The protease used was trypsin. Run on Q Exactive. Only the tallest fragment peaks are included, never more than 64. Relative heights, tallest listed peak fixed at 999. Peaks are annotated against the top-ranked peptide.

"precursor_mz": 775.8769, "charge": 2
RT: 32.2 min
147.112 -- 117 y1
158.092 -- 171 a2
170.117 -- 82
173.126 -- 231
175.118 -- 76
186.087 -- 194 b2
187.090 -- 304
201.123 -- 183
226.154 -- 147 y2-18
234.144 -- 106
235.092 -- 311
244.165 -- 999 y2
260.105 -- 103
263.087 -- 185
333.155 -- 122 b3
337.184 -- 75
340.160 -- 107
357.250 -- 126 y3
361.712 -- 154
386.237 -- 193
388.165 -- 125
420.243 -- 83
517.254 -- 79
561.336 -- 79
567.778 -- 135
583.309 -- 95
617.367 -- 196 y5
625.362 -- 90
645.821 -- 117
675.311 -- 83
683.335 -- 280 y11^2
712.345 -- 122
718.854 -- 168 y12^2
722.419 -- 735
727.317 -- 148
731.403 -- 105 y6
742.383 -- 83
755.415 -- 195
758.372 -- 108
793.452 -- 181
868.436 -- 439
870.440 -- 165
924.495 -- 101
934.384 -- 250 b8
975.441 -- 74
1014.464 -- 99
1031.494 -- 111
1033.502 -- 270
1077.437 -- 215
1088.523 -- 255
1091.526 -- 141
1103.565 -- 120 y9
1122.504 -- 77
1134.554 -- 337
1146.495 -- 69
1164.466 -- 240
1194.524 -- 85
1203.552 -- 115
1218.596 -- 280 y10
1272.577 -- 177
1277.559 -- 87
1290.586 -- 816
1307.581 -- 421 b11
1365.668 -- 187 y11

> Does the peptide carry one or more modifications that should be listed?
No, there is none to report.

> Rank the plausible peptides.
NAFDDEKNPYLPK, probability 0.99

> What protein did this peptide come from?
Asparagine synthetase [glutamine-hydrolyzing] 3 (ASN3, Q9LFU1), residues 431 to 443 (other genes whose proteins hold it: 2).

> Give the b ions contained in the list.
b2, b3, b8 and b11.

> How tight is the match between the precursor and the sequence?
The m/z should be 775.8779 in theory, so the error is -1.3 ppm.

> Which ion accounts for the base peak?
m/z 244.165, ion y2, the last 2 residues (PK), charge 1+.